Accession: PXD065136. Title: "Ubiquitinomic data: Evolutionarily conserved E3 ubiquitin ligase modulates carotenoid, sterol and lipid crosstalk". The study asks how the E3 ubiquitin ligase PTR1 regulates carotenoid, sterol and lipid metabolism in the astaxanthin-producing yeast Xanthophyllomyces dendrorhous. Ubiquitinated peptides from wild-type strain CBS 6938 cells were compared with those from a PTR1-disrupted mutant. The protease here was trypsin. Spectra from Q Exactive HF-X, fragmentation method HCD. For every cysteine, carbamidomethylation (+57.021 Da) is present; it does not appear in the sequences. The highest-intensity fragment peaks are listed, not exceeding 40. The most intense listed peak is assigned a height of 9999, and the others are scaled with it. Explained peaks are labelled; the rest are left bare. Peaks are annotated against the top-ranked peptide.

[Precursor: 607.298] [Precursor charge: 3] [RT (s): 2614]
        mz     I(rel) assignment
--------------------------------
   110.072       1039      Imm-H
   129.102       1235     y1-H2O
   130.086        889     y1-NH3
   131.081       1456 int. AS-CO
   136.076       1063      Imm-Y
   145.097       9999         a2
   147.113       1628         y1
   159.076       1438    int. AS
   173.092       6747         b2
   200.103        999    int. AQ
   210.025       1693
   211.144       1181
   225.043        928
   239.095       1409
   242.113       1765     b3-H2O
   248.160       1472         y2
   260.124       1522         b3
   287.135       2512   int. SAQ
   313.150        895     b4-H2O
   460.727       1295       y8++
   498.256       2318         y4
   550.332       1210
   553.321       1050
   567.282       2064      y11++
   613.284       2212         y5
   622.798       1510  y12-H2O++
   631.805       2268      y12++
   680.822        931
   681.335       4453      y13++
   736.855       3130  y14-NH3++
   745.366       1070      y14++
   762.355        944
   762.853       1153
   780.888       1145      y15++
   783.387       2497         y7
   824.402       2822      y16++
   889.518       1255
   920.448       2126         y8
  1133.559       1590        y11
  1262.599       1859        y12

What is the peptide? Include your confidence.
TASAQVEGGVHGLN[Deamidated]SYTK
Est. probability: 99%

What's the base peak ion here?
The peak at m/z 145.097 is the ion a2, which here means the first 2 residues (TA), charge 1+, minus CO.